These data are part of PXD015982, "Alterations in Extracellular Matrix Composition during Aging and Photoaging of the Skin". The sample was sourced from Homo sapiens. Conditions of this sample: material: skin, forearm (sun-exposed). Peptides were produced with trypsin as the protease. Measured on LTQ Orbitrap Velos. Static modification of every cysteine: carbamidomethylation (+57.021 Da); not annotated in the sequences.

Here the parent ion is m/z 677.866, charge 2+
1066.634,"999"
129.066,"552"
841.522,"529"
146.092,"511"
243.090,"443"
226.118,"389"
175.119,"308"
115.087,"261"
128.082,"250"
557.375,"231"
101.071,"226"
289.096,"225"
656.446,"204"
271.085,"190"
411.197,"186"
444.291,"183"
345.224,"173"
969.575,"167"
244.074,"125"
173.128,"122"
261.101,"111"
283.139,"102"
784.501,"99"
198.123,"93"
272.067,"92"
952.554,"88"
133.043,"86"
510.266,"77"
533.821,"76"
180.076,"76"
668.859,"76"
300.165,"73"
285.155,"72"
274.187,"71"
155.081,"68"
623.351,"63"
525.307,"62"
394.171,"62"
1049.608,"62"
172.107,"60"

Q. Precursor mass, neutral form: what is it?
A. By the relation M = (m/z − 1.00728) × 2, M is 1353.717 Da.

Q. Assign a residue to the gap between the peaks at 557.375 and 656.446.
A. The two peaks differ by 99.071; this matches valine (V), residue mass 99.068.

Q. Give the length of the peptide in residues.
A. Its length is 12 residues.

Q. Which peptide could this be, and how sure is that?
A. QCPQGQVIVAVR, 99%

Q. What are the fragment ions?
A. y10 = 1066.634, y8 = 841.522, internal-PQ = 226.118, y1 = 175.119, y5 = 557.375, a1 = 101.071, b2 = 289.096, y6 = 656.446, b2-H2O = 271.085, internal-PQGQ = 411.197, y4 = 444.291, y3 = 345.224, y9 = 969.575, a2 = 261.101, internal-PQG = 283.139, y7 = 784.501, internal-PQ-CO = 198.123, b2-NH3 = 272.067, y9-NH3 = 952.554, imm(C(cam)) = 133.043, internal-PQGQV = 510.266, y10 2+ = 533.821, p-H2O 2+ = 668.859, internal-GQV = 285.155, y2 = 274.187, internal-PQGQVI = 623.351, y10-NH3 2+ = 525.307, y10-NH3 = 1049.608